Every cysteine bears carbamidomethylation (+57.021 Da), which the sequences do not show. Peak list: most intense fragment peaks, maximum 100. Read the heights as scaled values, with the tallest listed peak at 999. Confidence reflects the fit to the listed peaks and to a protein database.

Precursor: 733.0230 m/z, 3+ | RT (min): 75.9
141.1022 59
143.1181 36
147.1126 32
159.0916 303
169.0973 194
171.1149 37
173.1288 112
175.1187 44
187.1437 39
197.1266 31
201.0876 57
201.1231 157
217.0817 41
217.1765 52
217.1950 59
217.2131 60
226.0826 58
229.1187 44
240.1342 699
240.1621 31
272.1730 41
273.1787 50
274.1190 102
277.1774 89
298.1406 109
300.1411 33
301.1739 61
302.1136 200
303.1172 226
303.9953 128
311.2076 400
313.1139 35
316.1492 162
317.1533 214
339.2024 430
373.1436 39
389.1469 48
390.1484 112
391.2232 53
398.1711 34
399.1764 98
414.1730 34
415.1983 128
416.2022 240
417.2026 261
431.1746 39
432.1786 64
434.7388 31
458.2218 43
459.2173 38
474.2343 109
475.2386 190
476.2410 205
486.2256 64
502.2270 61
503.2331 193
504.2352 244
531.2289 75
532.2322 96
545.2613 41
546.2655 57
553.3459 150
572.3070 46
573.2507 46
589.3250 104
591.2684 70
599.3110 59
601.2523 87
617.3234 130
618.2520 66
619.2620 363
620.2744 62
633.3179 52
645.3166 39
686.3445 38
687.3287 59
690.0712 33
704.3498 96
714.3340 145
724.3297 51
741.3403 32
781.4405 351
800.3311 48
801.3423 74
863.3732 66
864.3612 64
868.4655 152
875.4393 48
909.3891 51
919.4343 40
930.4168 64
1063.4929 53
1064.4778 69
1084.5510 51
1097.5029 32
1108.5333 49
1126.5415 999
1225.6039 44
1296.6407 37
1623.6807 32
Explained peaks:
y1: 175.1187
y5: 553.3459
y5^2: 277.1774
y7: 781.4405
y7^2: 391.2232
y8: 868.4655
y8^2: 434.7388
y10: 1084.5510
b7: 741.3403
b2-18: 226.0826
b3-18: 313.1139
Sequence: ENSPEALAETASESPMPPLAR
Assignment confidence: 0.90
Could also be: nothing close
Mods: none
Molecular formula: C92H149N25O35S
Intensity explained: 9%
Bond coverage: 6 of 20
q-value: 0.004
Protein match: Na(+)/H(+) exchange regulatory cofactor NHE-RF1 (NHERF1, Q3SZK8)
Residues: 275-295
Order taken from the database: E1-L7, A8-A11, S12-E13, P15-M16, P17-A20

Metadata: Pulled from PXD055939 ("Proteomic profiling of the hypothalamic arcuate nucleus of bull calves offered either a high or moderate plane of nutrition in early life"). Source organism: Bos taurus. Recorded for this sample: material: hypothalamic arcuate nucleus. Cleaved with trypsin. Fragmentation was carried out by HCD, with Q Exactive HF as the instrument.